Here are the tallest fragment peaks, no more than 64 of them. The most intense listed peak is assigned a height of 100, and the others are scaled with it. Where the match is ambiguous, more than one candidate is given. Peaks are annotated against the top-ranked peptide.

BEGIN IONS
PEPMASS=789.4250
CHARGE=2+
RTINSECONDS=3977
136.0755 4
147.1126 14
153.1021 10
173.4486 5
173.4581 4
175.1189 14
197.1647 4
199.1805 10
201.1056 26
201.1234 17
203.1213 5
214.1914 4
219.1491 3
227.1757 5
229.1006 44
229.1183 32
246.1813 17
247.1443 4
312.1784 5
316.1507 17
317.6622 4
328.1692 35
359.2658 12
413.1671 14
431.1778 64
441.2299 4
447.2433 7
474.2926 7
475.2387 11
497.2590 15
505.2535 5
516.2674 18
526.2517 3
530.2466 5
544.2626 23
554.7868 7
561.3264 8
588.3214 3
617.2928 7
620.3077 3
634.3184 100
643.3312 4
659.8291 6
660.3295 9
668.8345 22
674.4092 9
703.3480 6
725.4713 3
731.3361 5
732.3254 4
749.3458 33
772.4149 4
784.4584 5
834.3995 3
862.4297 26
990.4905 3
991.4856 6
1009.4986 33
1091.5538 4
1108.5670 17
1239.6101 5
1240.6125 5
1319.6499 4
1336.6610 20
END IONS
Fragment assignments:
- 175.1189: y1+
- 201.1056: internal PM-CO
- 201.1234: internal LN(+0.98)-CO
- 214.1914: a2+
- 219.1491: internal VF-CO
- 229.1006: internal PM
- 229.1183: internal LN(+0.98)
- 247.1443: internal VF
- 312.1784: y2+
- 328.1692: internal PMV
- 475.2387: internal PMVF
- 497.2590: y4+
- 505.2535: y8++
- 554.7868: y9++
- 588.3214: internal PMVFL
- 617.2928: y5-NH3+
- 620.3077: y10++
- 634.3184: y5+
- 668.8345: y11++
- 703.3480: internal PMVFLN(+0.98)
- 732.3254: y6-NH3+
- 749.3458: y6+
- 862.4297: y7+
- 1009.4986: y8+
- 1108.5670: y9+
- 1239.6101: y10+
- 1240.6125: y10+ isotope
- 1336.6610: y11+
Suggested sequence: KIPMVFLN(+0.98)HGQHR (almost certain, 99%)
Formula: C71H112N22O17S | Precursor error: +3.7 ppm | Explained intensity: 61% | Bond coverage: 10 of 12 | Taxon: Fusobacterium nucleatum | Observed mass: 1576.835 Da | Order not fixed by the main ion series: K1-I2, G10-Q11

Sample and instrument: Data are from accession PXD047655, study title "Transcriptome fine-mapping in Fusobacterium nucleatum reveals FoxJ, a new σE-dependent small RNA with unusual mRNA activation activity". The sample comes from Fusobacterium nucleatum subsp. nucleatum ATCC 23726. Conditions of this sample: strain: ATCC 23726; material: cells; genome: NZ_CP028109.1. Digestion of the proteins employed trypsin. Precursors were fragmented using HCD; instrument: Orbitrap Fusion.